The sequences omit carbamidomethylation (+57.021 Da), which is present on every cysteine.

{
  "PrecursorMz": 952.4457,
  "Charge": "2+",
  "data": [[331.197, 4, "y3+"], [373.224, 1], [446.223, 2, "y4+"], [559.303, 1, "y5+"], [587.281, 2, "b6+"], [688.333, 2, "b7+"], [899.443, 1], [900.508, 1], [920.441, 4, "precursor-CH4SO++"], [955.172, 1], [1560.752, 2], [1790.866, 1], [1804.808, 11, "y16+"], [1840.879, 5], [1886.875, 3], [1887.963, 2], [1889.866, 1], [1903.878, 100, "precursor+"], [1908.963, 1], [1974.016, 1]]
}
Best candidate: VPGFGETFSM[Oxidation]EFLDPSK
Posterior probability: 90%
Modifications: oxidation on M10; Elemental formula: C87H126N18O28S; Share of listed intensity explained: 86%; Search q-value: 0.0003; Precursor neutral mass: 1902.877 Da; Order not fixed by the main ion series: P2-E6, F8-F12, P15-K17

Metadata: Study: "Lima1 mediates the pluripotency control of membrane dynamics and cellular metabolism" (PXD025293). The sample comes from Mus musculus. Experimental condition: treatment: proximity-dependent biotinylation of Lima1 interactors; extract: anti-biotin antibody enrichment of biotinylated peptides. For digestion, trypsin was used. The instrument was timsTOF Pro. The peak lists were processed by MaxQuant, which moves fragments of known charge to their 1+ m/z.